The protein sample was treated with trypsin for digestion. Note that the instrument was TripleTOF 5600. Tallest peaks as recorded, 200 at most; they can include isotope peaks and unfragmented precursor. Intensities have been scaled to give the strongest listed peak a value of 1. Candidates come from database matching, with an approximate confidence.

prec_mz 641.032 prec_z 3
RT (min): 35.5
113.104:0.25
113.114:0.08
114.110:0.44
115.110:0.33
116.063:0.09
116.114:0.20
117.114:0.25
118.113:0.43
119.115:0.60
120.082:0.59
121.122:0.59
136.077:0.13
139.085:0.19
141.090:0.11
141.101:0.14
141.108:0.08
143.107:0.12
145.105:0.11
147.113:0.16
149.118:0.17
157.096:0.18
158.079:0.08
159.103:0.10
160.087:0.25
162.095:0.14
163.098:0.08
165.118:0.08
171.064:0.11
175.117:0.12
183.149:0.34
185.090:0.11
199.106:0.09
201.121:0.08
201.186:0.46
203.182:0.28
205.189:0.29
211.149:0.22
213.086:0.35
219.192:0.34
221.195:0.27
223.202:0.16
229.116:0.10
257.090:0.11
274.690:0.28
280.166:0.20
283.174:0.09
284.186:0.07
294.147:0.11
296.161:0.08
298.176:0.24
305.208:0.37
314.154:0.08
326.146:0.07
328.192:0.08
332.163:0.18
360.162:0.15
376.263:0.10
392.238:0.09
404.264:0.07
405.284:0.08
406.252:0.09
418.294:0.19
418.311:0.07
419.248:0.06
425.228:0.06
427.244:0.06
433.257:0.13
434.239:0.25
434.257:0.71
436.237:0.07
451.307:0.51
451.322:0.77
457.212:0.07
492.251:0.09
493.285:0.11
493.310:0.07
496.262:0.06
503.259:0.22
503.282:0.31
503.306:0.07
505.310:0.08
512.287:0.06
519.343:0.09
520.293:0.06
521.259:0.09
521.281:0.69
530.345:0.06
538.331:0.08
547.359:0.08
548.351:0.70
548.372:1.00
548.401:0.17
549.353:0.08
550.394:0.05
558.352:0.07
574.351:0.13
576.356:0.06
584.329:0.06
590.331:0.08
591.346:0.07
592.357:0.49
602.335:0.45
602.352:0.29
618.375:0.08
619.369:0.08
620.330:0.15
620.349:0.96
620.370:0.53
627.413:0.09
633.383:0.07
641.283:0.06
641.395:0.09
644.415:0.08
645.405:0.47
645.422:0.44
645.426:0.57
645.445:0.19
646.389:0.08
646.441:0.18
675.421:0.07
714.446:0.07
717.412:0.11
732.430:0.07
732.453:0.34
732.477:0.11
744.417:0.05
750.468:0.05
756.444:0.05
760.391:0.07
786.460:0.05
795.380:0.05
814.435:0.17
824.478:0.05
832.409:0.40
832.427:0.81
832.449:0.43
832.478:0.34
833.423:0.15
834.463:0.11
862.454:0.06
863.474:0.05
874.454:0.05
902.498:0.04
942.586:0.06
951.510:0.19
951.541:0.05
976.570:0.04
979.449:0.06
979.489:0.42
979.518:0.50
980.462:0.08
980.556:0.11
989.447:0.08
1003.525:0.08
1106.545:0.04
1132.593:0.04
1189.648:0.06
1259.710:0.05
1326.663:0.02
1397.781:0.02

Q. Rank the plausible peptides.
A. [iTRAQ8plex]-ESVPDFPLSPPK[iTRAQ8plex]
Confidence: secure
Other possibilities: none

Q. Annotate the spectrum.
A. 113.104: reporter ion | 113.114: reporter ion | 114.110: reporter ion | 115.110: reporter ion | 116.114: reporter ion | 117.114: reporter ion | 118.113: reporter ion | 119.115: reporter ion | 121.122: reporter ion | 274.690: y2^2+ | 280.166: int PLS-H2O | 298.176: int PLS | 434.257: b1 | 451.322: y1 | 457.212: int PDFP | 493.285: a2 | 503.282: b2-H2O | 521.281: b2 | 548.372: y2 | 592.357: a3 | 602.352: b3-H2O | 620.349: b3 | 627.413: y3-H2O | 645.422: y3 | 714.446: y4-H2O | 717.412: b4 | 732.453: y4 | 744.417: y11^2+ | 814.435: b5-H2O | 832.427: b5 | 942.586: y6 | 951.510: a6 | 979.518: b6 | 1189.648: b8

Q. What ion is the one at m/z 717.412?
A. Ion: b4. m/z: 717.412. Corresponds to the first 4 residues (ESVP), charge 1+.

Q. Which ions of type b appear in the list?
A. b1, b2, b3, b4, b5, b6 and b8.